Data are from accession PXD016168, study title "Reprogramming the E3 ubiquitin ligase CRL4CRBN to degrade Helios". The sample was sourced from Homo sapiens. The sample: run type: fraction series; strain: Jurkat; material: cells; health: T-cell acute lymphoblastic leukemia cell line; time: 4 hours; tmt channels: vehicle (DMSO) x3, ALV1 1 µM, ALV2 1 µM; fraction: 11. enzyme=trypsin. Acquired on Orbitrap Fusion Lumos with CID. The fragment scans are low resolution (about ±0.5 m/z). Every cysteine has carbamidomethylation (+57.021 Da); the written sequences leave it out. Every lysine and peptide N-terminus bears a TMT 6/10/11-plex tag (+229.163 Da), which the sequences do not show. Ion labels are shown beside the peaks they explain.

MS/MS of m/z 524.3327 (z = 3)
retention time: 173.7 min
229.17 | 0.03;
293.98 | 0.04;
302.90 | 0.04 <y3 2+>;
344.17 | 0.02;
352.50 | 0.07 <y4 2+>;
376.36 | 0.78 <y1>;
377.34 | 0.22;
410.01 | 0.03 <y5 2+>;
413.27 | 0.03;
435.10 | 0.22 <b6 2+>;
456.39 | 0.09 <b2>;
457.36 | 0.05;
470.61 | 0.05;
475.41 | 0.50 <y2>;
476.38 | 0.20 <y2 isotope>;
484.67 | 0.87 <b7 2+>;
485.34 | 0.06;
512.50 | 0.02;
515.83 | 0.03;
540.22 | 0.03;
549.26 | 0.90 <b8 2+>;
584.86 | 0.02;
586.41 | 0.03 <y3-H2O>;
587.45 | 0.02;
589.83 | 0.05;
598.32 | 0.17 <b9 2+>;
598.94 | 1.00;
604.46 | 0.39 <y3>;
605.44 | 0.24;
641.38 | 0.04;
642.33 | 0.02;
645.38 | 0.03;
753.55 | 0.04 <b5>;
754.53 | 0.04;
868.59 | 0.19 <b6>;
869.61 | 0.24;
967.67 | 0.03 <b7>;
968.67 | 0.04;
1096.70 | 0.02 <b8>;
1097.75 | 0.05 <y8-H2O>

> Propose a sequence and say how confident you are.
ILPSLDVEVK
Estimated probability: 0.99

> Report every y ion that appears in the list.
y1, y2, y3, y4 and y5.